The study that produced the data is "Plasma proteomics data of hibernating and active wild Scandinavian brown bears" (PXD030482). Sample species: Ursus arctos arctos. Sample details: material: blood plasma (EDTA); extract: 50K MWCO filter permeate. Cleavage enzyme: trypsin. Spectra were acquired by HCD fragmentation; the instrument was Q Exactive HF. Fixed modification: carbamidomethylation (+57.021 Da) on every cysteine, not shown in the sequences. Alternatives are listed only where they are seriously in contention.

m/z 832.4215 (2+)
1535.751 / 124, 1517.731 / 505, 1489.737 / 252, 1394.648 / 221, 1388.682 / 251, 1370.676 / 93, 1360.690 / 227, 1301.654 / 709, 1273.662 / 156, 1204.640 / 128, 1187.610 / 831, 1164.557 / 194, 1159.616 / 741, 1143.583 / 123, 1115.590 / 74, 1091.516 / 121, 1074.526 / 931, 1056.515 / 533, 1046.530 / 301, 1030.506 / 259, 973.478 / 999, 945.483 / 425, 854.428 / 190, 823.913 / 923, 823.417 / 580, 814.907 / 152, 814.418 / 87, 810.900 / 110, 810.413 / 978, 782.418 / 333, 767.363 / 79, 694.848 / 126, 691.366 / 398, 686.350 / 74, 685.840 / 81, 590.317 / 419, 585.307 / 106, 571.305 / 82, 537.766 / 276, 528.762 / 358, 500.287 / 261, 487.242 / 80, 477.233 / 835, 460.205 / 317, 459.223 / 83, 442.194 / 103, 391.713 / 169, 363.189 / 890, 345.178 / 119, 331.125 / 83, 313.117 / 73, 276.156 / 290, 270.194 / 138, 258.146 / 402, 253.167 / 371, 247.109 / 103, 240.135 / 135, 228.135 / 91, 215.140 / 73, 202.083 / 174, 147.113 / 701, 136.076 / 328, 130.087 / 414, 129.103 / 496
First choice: LRTEGD[Dehydrated]GVYTLNSEK - 0.85
PTMs: dehydration on D6 | Intensity explained: 91% | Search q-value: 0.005
Peak assignments: 147.11 [y1], 276.16 [y2], 363.19 [y3], 477.23 [y4], 590.32 [y5], 691.37 [y6], 854.43 [y7], 1164.56 [y11], 1394.65 [y13], 270.19 [b2], 500.29 [b4], 810.41 [b8], 973.48 [b9], 487.24 [b9 2+], 1074.53 [b10], 537.77 [b10 2+], 1187.61 [b11], 1301.65 [b12], 1388.68 [b13], 694.85 [b13 2+], 1517.73 [b14], 129.10 [y1-H2O], 130.09 [y1-NH3], 258.15 [y2-H2O], 345.18 [y3-H2O], 459.22 [y4-H2O], 460.21 [y4-NH3], 767.36 [y14-NH3 2+], 253.17 [b2-NH3], 1056.52 [b10-H2O], 528.76 [b10-H2O 2+], 585.31 [b11-H2O 2+], 1370.68 [b13-H2O], 685.84 [b13-H2O 2+], 782.42 [a8], 945.48 [a9], 1046.53 [a10], 1159.62 [a11], 1273.66 [a12], 1360.69 [a13], 1489.74 [a14], 823.42 [prec-H2O 2+], 823.91 [prec-NH3 2+], 202.08 [internal NS], 215.14 [internal TL], 228.14 [internal LN], 313.12 [internal NSE-H2O], 331.13 [internal NSE], 136.08 [Imm-Y]